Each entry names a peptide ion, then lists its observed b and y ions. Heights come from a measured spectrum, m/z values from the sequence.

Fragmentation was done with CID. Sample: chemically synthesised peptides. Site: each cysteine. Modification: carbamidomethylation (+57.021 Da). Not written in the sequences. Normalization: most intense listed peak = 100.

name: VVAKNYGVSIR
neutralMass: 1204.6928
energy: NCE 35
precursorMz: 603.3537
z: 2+
m_z: [175.119, 199.144, 270.181, 288.203, 375.235, 398.276, 459.756, 468.767, 474.303, 504.285, 512.319, 531.325, 553.819, 675.382, 694.388, 732.404, 808.431, 831.472, 918.504, 936.526, 1007.563, 1031.588]
intensity: [2, 5, 4, 2, 12, 4, 4, 33, 5, 100, 10, 24, 24, 6, 31, 2, 100, 6, 2, 16, 42, 5]
assignment: ["y1", "b2", "b3", "y2", "y3", "b4", "b9^2+", "y8^2+", "y4", "y9^2+", "b5", "y5", "y10^2+", "b6", "y6", "b7", "y7", "b8", "b9", "y8", "y9", "b10"]

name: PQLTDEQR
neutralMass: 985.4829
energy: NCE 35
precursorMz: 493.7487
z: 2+
m_z: [175.119, 226.119, 303.178, 324.651, 339.203, 432.220, 440.250, 445.222, 547.247, 555.277, 648.295, 684.320, 761.379, 812.378, 889.437]
intensity: [7, 41, 24, 2, 17, 24, 10, 7, 15, 17, 49, 12, 100, 5, 10]
assignment: ["y1", "b2", "y2", "y5^2+", "b3", "y3", "b4", "y7^2+", "y4", "b5", "y5", "b6", "y6", "b7", "y7"]

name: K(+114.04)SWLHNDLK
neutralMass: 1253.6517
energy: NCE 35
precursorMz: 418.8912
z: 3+
m_z: [147.113, 260.197, 313.666, 330.177, 370.208, 375.224, 383.703, 440.725, 463.248, 489.267, 498.238, 506.764, 516.257, 554.780, 626.326, 629.341]
intensity: [3, 52, 1, 2, 2, 6, 5, 5, 2, 10, 100, 5, 2, 6, 2, 2]
assignment: ["y1", "y2", "y5^2+", "b2", "y6^2+", "y3", "b5^2+", "b6^2+", "y7^2+", "y4", "b7^2+", "y8^2+", "b3", "b8^2+", "y5", "b4"]

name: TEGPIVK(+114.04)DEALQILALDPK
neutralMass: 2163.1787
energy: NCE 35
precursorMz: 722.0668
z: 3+
m_z: [231.098, 244.166, 272.160, 288.119, 328.703, 359.193, 385.172, 449.274, 472.277, 477.748, 498.256, 505.816, 541.334, 542.269, 543.314, 577.788, 597.324, 605.856, 634.330, 656.398, 663.369, 698.359, 754.901, 769.482, 784.438, 811.443, 833.972, 839.462, 890.514, 897.540, 903.504, 939.041, 954.489, 961.017, 967.552, 1009.544, 1010.624, 1032.073, 1081.662, 1083.532, 1154.569, 1210.704, 1267.653, 1325.731, 1395.711]
intensity: [8, 37, 1, 3, 5, 29, 2, 7, 18, 2, 12, 5, 2, 3, 42, 4, 27, 4, 12, 69, 4, 23, 18, 37, 22, 23, 18, 14, 11, 29, 47, 20, 5, 87, 100, 2, 7, 10, 2, 6, 7, 3, 8, 2, 2]
assignment: ["b2", "y2", "y5^2+", "b3", "y6^2+", "y3", "b4", "y8^2+", "y4", "b8^2+", "b5", "y9^2+", "y10^2+", "b9^2+", "y5", "b10^2+", "b6", "y11^2+", "b11^2+", "y6", "y12^2+", "b12^2+", "b13^2+", "y7", "y13^2+", "b14^2+", "y14^2+", "b7", "y15^2+", "y8", "b16^2+", "y16^2+", "b8", "b17^2+", "y17^2+", "b18^2+", "y9", "y18^2+", "y10", "b9", "b10", "y11", "b11", "y12", "b12"]

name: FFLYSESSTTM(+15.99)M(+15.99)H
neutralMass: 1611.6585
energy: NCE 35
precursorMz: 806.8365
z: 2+
m_z: [295.144, 303.112, 408.228, 450.148, 478.178, 521.694, 551.195, 571.292, 603.226, 652.243, 658.324, 659.768, 733.302, 739.275, 787.366, 826.307, 874.398, 955.350, 961.430, 1042.382, 1062.478, 1163.526, 1205.445, 1310.561, 1318.529, 1457.596]
intensity: [32, 5, 33, 17, 2, 6, 36, 14, 8, 38, 12, 42, 9, 58, 24, 65, 14, 31, 9, 100, 4, 4, 62, 4, 15, 7]
assignment: ["b2", "y2", "b3", "y3", "y8^2+", "y9^2+", "y4", "b4", "y10^2+", "y5", "b5", "y11^2+", "y12^2+", "y6", "b6", "y7", "b7", "y8", "b8", "y9", "b9", "b10", "y10", "b11", "y11", "b12"]

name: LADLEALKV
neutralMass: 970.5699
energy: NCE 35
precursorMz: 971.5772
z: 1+
m_z: [300.155, 359.265, 413.239, 430.302, 542.282, 559.345, 613.319, 672.429, 726.403, 787.456, 854.498, 858.493]
intensity: [7, 3, 8, 14, 25, 6, 100, 33, 96, 10, 15, 2]
assignment: ["b3", "y3", "b4", "y4", "b5", "y5", "b6", "y6", "b7", "y7", "b8", "y8"]

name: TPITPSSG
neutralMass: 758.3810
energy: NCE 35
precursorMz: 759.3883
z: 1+
m_z: [250.103, 312.192, 347.156, 413.239, 448.204, 510.292, 561.288, 597.324, 658.341, 684.356]
intensity: [7, 10, 81, 100, 46, 2, 6, 12, 10, 16]
assignment: ["y3", "b3", "y4", "b4", "y5", "b5", "y6", "b6", "y7", "b7"]

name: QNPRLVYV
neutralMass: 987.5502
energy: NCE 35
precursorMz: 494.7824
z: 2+
m_z: [243.109, 248.635, 281.150, 305.177, 325.205, 340.162, 354.711, 373.732, 380.218, 430.753, 436.243, 609.347, 649.403, 708.415, 746.456, 860.499, 871.478]
intensity: [15, 1, 100, 1, 1, 1, 4, 3, 4, 3, 91, 4, 1, 55, 51, 2, 11]
assignment: ["b2", "b4^2+", "y2", "b5^2+", "y5^2+", "b3", "b6^2+", "y6^2+", "y3", "y7^2+", "b7^2+", "b5", "y5", "b6", "y6", "y7", "b7"]

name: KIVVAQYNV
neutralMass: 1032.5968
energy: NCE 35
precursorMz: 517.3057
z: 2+
m_z: [232.129, 242.186, 341.255, 395.193, 401.745, 440.323, 458.766, 511.360, 523.251, 594.288, 639.419, 693.357, 792.425, 802.482, 916.525]
intensity: [12, 3, 26, 34, 11, 82, 100, 42, 5, 52, 38, 34, 9, 32, 29]
assignment: ["y2", "b2", "b3", "y3", "b7^2+", "b4", "b8^2+", "b5", "y4", "y5", "b6", "y6", "y7", "b7", "b8"]

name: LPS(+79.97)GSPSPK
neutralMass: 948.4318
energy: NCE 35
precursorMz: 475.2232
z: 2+
m_z: [147.113, 211.144, 244.166, 258.145, 286.656, 331.198, 370.155, 378.142, 418.681, 428.250, 435.164, 515.282, 522.196, 572.304, 619.249, 706.281, 739.302, 803.333, 836.355]
intensity: [3, 11, 14, 3, 2, 3, 25, 2, 100, 35, 5, 2, 7, 4, 2, 3, 27, 1, 9]
assignment: ["y1", "b2", "y2", "y5^2+", "y6^2+", "y3", "y7^2+", "b3", "y8^2+", "y4", "b4", "y5", "b5", "y6", "b6", "b7", "y7", "b8", "y8"]

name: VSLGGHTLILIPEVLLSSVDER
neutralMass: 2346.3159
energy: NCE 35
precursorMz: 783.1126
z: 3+
m_z: [304.162, 326.674, 419.188, 496.300, 509.282, 518.257, 551.294, 552.842, 601.369, 605.289, 622.330, 652.341, 665.890, 678.872, 692.321, 715.424, 735.414, 765.425, 771.966, 805.405, 828.508, 872.024, 878.509, 899.022, 915.540, 918.489, 965.075, 991.594, 1017.557, 1022.588, 1024.573, 1087.109, 1104.678, 1146.600, 1243.653, 1330.773, 1429.841, 1542.925]
intensity: [20, 8, 21, 5, 1, 30, 1, 16, 1, 96, 96, 8, 5, 6, 100, 44, 2, 17, 97, 43, 77, 84, 5, 2, 18, 19, 5, 19, 7, 20, 1, 16, 78, 1, 28, 2, 4, 2]
assignment: ["y2", "b7^2+", "y3", "b10^2+", "y9^2+", "y4", "b6", "b11^2+", "b12^2+", "y5", "y11^2+", "b7", "b13^2+", "y12^2+", "y6", "b14^2+", "y13^2+", "b8", "b15^2+", "y7", "b16^2+", "b17^2+", "b9", "y16^2+", "b18^2+", "y8", "b19^2+", "b10", "y9", "b20^2+", "y19^2+", "b21^2+", "b11", "y10", "y11", "b13", "b14", "b15"]